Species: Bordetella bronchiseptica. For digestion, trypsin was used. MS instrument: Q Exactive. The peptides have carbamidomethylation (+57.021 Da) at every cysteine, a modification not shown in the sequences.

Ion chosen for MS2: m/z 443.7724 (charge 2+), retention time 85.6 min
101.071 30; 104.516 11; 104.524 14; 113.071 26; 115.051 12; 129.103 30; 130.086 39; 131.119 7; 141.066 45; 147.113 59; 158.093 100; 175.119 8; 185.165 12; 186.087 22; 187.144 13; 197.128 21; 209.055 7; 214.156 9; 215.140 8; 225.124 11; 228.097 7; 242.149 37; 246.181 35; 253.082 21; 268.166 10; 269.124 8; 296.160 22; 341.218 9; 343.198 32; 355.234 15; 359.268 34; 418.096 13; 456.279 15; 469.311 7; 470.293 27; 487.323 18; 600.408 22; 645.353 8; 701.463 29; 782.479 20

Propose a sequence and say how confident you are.
NATLQLVK
How sure: very high, 99%

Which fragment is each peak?
Q immonium 101.07
y1-H2O 129.10
y1-NH3 130.09
y1 147.11
a2 158.09
b2 186.09
int. TL-CO 187.14
int. TL-H2O 197.13
int. LQ-CO 214.16
int. TL 215.14
int. LQ 242.15
y2 246.18
b3-H2O 269.12
int. QLV 341.22
int. TLQ 343.20
int. LQL 355.23
y3 359.27
int. TLQL 456.28
y4-H2O 469.31
y4-NH3 470.29
y4 487.32
y5 600.41
y6 701.46

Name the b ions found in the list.
b2.